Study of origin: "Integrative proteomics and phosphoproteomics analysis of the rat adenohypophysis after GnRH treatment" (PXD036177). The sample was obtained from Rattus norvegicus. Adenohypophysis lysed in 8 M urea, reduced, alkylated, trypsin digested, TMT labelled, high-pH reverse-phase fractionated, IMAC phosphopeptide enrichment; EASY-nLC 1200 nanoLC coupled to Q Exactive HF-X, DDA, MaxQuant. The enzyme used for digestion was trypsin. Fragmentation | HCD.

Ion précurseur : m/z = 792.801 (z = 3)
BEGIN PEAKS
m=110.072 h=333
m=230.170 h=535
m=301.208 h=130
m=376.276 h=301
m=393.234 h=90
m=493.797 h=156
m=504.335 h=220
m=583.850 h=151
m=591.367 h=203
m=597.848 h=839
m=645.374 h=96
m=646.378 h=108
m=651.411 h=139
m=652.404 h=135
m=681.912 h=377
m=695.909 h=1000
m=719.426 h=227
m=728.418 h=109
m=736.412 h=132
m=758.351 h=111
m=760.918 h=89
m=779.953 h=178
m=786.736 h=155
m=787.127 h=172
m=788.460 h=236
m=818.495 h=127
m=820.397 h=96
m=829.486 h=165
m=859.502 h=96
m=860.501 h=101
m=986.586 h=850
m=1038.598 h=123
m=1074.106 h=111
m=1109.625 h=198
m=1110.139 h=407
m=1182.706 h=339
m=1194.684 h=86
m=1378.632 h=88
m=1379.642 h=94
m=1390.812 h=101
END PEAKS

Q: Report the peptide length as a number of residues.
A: Residue count: 16.

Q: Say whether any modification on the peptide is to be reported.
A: Reportable modification: yes; a TMT 6/10/11-plex tag on the N-terminus, a TMT 6/10/11-plex tag on K7 and a TMT 6/10/11-plex tag on K16.

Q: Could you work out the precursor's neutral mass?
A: 2375.381 Da, the result of (m/z minus 1.00728) times 3.

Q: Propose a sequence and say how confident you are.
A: [TMT6plex]-ATGQSYK[TMT6plex]PVPAVQSQK[TMT6plex], confident

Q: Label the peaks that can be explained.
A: cleaved tag at 230.170, b1 at 301.208, y1 at 376.276, y7^2+ at 493.797, y2 at 504.335, y3 at 591.367, b7^2+ at 597.848, b8^2+ at 646.378, b9^2+ at 695.909, y4 at 719.426, b11^2+ at 779.953, p-NH3^3+ at 787.127, y5 at 818.495, b12^2+ at 829.486, y7 at 986.586, y15^2+ at 1038.598, y9 at 1182.706, b7 at 1194.684, b9 at 1390.812

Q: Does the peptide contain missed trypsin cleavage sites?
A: None present.